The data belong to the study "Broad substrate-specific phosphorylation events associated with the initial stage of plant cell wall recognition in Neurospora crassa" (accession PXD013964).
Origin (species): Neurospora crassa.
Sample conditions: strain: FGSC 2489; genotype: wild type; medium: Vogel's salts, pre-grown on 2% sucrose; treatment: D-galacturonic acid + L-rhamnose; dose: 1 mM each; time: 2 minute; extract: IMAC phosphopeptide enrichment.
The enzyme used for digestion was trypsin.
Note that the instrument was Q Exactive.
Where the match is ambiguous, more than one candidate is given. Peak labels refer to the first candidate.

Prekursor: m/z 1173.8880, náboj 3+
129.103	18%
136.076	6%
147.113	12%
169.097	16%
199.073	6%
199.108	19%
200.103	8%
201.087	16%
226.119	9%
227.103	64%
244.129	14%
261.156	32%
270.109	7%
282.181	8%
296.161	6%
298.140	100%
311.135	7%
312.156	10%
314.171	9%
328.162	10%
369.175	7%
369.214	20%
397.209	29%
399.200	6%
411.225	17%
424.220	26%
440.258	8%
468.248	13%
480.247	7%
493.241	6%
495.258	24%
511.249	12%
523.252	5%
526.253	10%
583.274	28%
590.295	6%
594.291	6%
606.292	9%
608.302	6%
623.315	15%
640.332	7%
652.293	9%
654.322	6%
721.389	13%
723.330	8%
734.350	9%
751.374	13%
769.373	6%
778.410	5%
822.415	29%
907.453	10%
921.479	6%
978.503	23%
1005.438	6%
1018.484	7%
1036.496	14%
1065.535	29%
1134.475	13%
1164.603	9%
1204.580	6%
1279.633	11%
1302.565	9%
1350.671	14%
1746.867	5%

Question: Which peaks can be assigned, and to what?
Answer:
- y1 +K, 147.113
- y2 +N, 261.156
- y3 +Y, 424.220
- y4 +A, 495.258
- y5 +Q, 623.315
- y6 +Q, 751.374
- y7 +A, 822.415
- y8 +V, 921.479
- y9 +G, 978.503
- y10 +S, 1065.535
- y11 +V, 1164.603
- y12 +D, 1279.633
- y13 +A, 1350.671
- y17, 1746.867
- b2 +EA, 201.087
- b3 +I, 314.171
- b10, 1005.438
- b11 +E, 1134.475
- b13 +PA, 1302.565
- y1-H2O, 129.103
- y2-NH3, 244.129
- y5-NH3, 606.292
- y6-NH3, 734.350
- b3-H2O, 296.161
- b6-H3PO4, 511.249
- b7-H3PO4, 608.302
- b8-H3PO4, 721.389
- b9-H3PO4, 778.410
- b10-H3PO4, 907.453
- b11-H3PO4, 1036.496
- b13-H3PO4, 1204.580
- internal PA, 169.097
- internal EP-CO, 199.108
- internal AQ, 200.103
- internal EP, 227.103
- internal PAI, 282.181
- internal EPA, 298.140
- internal AQQ, 328.162
- internal AAPE, 369.175
- internal PLGE, 397.209
- internal AQQA, 399.200
- internal EPAI, 411.225
- internal PEAVA, 468.248
- internal PLGEE, 526.253
- internal PEAVAD, 583.274
- Y immonium, 136.076

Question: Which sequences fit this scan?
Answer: EAIAGS[Phospho]PLGEEPAIESAAPEAVADVSGVAQQAYNK, 0.99